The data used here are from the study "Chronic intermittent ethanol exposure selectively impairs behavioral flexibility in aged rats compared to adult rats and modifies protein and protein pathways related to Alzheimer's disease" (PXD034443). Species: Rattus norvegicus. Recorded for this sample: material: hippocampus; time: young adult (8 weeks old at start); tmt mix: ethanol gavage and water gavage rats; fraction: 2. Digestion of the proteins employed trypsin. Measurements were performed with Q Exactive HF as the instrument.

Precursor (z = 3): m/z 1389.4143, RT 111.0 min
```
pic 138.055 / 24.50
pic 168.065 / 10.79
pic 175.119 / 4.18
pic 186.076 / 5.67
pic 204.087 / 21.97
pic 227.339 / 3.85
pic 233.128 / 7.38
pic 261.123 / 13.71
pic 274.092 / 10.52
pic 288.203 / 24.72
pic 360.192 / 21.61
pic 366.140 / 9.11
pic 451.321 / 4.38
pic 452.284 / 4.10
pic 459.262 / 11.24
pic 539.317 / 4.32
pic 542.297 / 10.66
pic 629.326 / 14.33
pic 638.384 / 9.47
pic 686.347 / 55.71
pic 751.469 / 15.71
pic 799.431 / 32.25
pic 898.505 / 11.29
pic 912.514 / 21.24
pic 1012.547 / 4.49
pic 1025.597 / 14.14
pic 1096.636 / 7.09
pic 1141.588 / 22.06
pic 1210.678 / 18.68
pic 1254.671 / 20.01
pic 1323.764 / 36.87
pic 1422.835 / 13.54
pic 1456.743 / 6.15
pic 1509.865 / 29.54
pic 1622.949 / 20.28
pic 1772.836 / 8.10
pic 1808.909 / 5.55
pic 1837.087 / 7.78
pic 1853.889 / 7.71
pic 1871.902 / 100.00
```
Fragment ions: y1 = 175.12; y2 = 288.20; y5 = 629.33; y6 = 686.35; y7 = 799.43; y8 = 912.51; y9 = 1025.60; y10 = 1096.64; y11 = 1210.68; y12 = 1323.76; y13 = 1422.84; y14 = 1509.87; y15 = 1622.95; y17 = 1837.09; b1 = 452.28; b2 = 539.32; b3 = 638.38; b4 = 751.47; b5 = 898.51; b6 = 1012.55; b7 = 1141.59; b8 = 1254.67; b10 = 1456.74; b13 = 1772.84; b14 = 1871.90; b14-H2O = 1853.89; internal PY-CO = 233.13; internal PY = 261.12; internal VPY = 360.19; internal VPYV = 459.26
Sequence: (tmtpro)-FSVIM(ox)NELSDSDNVPYVVTLLSVINALILGPEDLR - firm, 99%
Error: +0.4 ppm | Share of listed intensity explained: 84% | Backbone bonds with an ion: 25 of 34 | Order not shown by the fragments: S9-D10, S11-N13, P15-V18, T19-L20, P31-D33